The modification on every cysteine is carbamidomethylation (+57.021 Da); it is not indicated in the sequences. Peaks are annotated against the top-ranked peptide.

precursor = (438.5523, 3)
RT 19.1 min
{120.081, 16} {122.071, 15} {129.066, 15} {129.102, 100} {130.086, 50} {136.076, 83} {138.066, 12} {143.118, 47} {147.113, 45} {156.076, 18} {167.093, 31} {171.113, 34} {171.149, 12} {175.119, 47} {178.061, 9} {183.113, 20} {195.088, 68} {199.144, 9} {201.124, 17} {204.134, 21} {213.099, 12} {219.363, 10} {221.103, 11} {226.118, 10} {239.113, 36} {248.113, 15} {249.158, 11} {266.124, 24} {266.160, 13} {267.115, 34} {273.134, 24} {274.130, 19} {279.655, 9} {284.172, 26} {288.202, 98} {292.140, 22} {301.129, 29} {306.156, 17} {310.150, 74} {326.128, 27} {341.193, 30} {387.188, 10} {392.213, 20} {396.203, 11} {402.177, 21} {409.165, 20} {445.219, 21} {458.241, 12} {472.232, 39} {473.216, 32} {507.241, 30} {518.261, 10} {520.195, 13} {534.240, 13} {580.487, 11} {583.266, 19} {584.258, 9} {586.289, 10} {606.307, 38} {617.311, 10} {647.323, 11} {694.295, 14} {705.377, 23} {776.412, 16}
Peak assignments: y1 at 147.113, y2 at 284.172, y3 at 341.193, y4 at 472.232, b3 at 310.150, b4 at 473.216, b5 at 586.289, y1-18 at 129.102, y1-17 at 130.086, y2-18 at 266.160, y5-17 at 583.266, b3-18 at 292.140, a4 at 445.219, int(MGH) at 326.128, int(THY) at 402.177, Y immonium at 136.076
Sequence: ATHYLQQMGHK [0.99]
Modified residues: none
Monoisotopic mass: 1312.6346 Da
Share of listed intensity explained: 38%
Bonds covered: 7 of 10
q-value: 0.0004
Source protein: LacI-family transcriptional regulator (cytR, B4F174)
Residues: 176-186
Precursor neutral mass: 1312.635 Da
Apparently also in the isolation window: VAVVDSTGK/2 at m/z 438.25, with b2 at 171.113, y2 at 204.134, y4 at 392.213, y5 at 507.241, y6 at 606.307, y7 at 705.377, y8 at 776.412

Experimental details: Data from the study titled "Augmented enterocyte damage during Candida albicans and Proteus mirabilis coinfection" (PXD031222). The study's record names Candida albicans and Proteus mirabilis HI4320. Sample conditions: strain: HI4320; medium: KBM cell culture medium; treatment: none (unconditioned medium); time: 5 h. Enzyme used for proteolysis: trypsin. Analysis was carried out on Q Exactive HF.